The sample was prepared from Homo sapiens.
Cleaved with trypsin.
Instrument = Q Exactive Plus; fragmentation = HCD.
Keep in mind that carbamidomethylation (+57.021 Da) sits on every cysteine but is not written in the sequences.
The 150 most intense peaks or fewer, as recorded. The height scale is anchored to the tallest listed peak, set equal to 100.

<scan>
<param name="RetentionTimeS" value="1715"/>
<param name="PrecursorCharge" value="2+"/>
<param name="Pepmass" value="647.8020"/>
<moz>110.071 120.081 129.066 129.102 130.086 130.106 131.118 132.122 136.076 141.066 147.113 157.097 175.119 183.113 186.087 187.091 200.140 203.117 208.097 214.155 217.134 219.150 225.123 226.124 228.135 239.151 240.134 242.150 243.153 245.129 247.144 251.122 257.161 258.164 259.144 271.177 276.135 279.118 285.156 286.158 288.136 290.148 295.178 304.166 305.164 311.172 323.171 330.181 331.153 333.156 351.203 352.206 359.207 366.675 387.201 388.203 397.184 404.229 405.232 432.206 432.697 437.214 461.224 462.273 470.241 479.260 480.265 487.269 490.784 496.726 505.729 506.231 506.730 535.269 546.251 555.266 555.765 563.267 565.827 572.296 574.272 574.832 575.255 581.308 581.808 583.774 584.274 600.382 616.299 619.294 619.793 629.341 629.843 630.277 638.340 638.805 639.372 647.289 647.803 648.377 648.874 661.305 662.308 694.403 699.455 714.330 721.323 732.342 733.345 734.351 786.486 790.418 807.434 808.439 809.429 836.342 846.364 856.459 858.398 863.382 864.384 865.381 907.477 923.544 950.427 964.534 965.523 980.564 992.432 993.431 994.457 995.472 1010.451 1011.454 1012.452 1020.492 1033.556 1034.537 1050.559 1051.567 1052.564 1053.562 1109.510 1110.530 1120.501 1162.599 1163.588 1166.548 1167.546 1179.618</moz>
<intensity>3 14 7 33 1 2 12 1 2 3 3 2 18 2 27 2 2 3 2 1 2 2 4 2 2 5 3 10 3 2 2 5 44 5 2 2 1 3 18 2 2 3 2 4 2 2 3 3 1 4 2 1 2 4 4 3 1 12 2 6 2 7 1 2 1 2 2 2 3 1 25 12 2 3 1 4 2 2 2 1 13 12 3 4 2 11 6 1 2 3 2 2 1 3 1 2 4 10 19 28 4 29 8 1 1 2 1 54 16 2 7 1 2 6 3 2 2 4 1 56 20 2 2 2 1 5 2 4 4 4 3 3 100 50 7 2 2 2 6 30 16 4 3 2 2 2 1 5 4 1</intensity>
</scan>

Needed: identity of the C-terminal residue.
The residue is arginine (R).

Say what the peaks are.
m/z 110.071: imm. H
m/z 120.081: imm. F
m/z 129.066: b2
m/z 129.102: int. GV-CO
m/z 130.106: int. GV-CO M+1
m/z 157.097: int. GV
m/z 175.119: y1
m/z 186.087: b3
m/z 187.091: b3 M+1
m/z 219.150: int. VF-CO
m/z 228.135: int. AGV
m/z 247.144: int. VF
m/z 251.122: int. FM-CO
m/z 257.161: a4
m/z 258.164: a4 M+1
m/z 279.118: int. FM
m/z 285.156: b4
m/z 286.158: b4 M+1
m/z 290.148: y2
m/z 304.166: int. GVF
m/z 366.675: y6 2+
m/z 437.214: y3
m/z 496.726: y8-H2O 2+
m/z 505.729: y8 2+
m/z 506.231: y8 2+ M+1
m/z 506.730: y8 2+ M+2
m/z 535.269: a6
m/z 555.266: y9 2+
m/z 555.765: y9 2+ M+1
m/z 563.267: b6
m/z 574.272: y4
m/z 575.255: y10-NH3 2+
m/z 583.774: y10 2+
m/z 584.274: y10 2+ M+1
m/z 619.294: y11 2+
m/z 619.793: y11 2+ M+1
m/z 638.805: precursor-H2O 2+
m/z 647.803: precursor 2+
m/z 661.305: y5
m/z 662.308: y5 M+1
m/z 714.330: y6-H2O
m/z 732.342: y6
m/z 733.345: y6 M+1
m/z 734.351: y6 M+2
m/z 846.364: y7-NH3
m/z 858.398: b9
m/z 863.382: y7
m/z 864.384: y7 M+1
m/z 865.381: y7 M+2
m/z 992.432: y8-H2O
m/z 993.431: y8-NH3
m/z 1010.451: y8
m/z 1011.454: y8 M+1
m/z 1012.452: y8 M+2
m/z 1109.510: y9
m/z 1166.548: y10
m/z 1167.546: y10 M+1

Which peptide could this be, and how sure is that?
GAGVFMASHFDR
Confidence: 99%

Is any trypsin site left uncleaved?
None present.

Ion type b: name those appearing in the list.
b2, b3, b4, b6 and b9.